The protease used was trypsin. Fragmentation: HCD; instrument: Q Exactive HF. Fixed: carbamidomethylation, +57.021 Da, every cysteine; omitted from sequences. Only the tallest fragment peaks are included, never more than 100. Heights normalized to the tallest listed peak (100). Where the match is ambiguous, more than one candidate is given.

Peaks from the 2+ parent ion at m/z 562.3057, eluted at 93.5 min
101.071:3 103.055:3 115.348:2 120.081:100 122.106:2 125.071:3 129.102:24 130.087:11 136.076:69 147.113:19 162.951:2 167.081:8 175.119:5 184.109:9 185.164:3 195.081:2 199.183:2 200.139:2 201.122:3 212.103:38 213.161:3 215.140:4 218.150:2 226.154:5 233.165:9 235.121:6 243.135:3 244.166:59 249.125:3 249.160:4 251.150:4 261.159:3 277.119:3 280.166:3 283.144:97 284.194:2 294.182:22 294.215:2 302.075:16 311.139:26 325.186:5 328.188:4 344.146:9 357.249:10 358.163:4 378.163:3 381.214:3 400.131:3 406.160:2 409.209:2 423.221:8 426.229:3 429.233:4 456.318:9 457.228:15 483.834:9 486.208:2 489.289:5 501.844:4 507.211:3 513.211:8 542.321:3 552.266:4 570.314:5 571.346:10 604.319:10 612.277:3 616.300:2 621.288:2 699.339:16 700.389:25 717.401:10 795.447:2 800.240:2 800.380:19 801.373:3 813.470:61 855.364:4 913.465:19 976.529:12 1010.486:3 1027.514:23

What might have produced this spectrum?
FYLEDVLPK
Confidence in the match: confident

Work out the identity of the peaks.
147.113 = y1 +K, 244.166 = y2 +P, 357.249 = y3 +L, 456.318 = y4 +V, 571.346 = y5 +D, 700.389 = y6 +E, 813.470 = y7 +L, 976.529 = y8 +Y, 311.139 = b2 +FY, 129.102 = y1-H2O, 130.087 = y1-NH3, 226.154 = y2-H2O, 283.144 = a2, 185.164 = VL-CO internal, 213.161 = VL internal, 215.140 = LE-CO internal, 243.135 = LE internal, 328.188 = DVL internal, 344.146 = EDV internal, 358.163 = LED internal, 457.228 = LEDV internal, 120.081 = immonium F, 136.076 = immonium Y

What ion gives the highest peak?
The peak at m/z 120.081 is assigned to immonium F, which represents the immonium ion of phenylalanine.

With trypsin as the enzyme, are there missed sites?
There are none.

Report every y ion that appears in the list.
y1, y2, y3, y4, y5, y6, y7 and y8.